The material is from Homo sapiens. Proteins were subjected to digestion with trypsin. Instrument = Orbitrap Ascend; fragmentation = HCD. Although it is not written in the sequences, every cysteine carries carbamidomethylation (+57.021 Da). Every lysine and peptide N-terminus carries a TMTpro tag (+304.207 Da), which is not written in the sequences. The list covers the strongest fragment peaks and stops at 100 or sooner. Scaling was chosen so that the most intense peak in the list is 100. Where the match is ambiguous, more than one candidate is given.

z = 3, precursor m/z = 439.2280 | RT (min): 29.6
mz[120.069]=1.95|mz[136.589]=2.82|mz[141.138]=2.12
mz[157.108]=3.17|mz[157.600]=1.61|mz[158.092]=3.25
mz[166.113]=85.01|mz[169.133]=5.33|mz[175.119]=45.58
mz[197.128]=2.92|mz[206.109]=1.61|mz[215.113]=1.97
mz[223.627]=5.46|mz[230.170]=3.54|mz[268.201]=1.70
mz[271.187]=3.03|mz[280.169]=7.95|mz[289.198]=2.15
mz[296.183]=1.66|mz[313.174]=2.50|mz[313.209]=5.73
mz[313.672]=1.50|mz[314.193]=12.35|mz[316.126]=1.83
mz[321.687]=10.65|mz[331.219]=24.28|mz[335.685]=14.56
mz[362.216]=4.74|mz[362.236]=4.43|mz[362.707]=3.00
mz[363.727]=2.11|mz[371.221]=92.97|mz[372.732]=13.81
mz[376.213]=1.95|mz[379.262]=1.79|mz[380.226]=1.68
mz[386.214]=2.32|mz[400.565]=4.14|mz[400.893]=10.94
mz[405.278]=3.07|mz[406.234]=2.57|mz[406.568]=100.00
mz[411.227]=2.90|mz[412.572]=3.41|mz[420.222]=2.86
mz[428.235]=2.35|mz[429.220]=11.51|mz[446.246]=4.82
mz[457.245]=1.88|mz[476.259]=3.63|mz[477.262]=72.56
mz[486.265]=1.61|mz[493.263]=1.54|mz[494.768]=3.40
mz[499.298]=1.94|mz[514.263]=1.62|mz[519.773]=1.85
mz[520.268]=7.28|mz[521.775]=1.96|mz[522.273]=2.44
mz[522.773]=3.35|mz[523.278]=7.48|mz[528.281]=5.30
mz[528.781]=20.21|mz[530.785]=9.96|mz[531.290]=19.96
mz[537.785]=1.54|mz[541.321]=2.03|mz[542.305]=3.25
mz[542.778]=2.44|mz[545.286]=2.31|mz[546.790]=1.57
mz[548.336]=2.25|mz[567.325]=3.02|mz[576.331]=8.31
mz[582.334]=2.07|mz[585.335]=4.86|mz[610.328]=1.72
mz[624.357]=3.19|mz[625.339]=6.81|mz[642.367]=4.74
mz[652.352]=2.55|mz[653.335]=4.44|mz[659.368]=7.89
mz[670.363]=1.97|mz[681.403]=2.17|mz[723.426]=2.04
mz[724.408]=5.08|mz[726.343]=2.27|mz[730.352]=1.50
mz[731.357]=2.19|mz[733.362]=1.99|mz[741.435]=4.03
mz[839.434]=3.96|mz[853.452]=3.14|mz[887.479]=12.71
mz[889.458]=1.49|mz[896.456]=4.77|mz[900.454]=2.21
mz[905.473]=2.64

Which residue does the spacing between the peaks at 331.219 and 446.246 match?
The two peaks differ by 115.027; this matches aspartate (D), residue mass 115.027.

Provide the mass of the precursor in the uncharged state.
In daltons, 1314.662, from (m/z − 1.00728) × 3.

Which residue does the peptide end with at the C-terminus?
R, that is, arginine.

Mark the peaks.
y1 +R	175.12
y2 +R	331.22
y2 2+	166.11
y3 +D	446.25
y3 2+	223.63
y4 2+ +I	280.17
b1 +G	362.24
b2 +D	477.26
b3 +V	576.33
y1-H2O	157.11
y1-NH3	158.09
y2-H2O	313.21
y2-NH3	314.19
y2-NH3 2+	157.60
y3-H2O	428.24
y3-NH3	429.22
y3-NH3 2+	215.11
y4-H2O	541.32
y4-NH3	542.31
y5-H3PO4	642.37
y5-H3PO4 2+	321.69
y6-H3PO4	741.44
y6-H3PO4 2+	371.22
b4-H3PO4	659.37
b6-H3PO4	887.48
a3	548.34
precursor-H3PO4 3+	406.57

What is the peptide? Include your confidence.
GDVT[Phospho]IDRR
Assignment confidence: secure, 99%

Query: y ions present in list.
y1, y2, y3 and y4.